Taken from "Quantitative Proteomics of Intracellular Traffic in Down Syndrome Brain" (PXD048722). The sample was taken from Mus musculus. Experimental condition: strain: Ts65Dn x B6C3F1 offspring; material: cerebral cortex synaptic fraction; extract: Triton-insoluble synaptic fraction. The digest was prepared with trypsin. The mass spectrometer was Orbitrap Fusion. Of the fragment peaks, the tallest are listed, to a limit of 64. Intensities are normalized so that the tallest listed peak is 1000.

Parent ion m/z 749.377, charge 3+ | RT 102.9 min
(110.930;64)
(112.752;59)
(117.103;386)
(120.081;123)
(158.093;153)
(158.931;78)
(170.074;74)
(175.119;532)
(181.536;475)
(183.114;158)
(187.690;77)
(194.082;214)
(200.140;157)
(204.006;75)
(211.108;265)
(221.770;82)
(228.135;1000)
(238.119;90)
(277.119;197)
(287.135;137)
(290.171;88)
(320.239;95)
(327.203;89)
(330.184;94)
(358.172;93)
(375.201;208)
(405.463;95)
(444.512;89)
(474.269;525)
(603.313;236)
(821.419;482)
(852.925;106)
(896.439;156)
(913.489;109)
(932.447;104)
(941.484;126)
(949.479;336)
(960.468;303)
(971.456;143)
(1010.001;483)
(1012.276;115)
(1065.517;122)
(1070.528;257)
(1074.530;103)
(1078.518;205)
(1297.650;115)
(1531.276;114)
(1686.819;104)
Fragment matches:
m/z 120.081: imm(F)
m/z 158.093: y1-17
m/z 175.119: y1
m/z 200.140: a2
m/z 211.108: b2-17
m/z 228.135: b2
m/z 277.119: int FE
m/z 287.135: y2-17
m/z 327.203: b3
m/z 358.172: y3-17
m/z 375.201: y3
m/z 474.269: y4
m/z 603.313: y5
m/z 821.419: y7
m/z 852.925: y14(2+)
m/z 896.439: y15(2+)
m/z 913.489: a8
m/z 932.447: y8-17
m/z 941.484: b8
m/z 949.479: y8
m/z 960.468: y16(2+)
m/z 1010.001: y17(2+)
m/z 1065.517: y18-17(2+)
m/z 1078.518: y9
m/z 1297.650: b11
m/z 1686.819: y14-18
Match: VQVQSNRENLEQAFEVAER (99%)
Modified residues: none
Elemental formula: C94H152N30O34
Calculated monoisotopic mass: 2245.1087 Da
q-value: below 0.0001
From protein: Microtubule-actin cross-linking factor 1, isoforms 1/2/3/4 (Macf1, Q9QXZ0)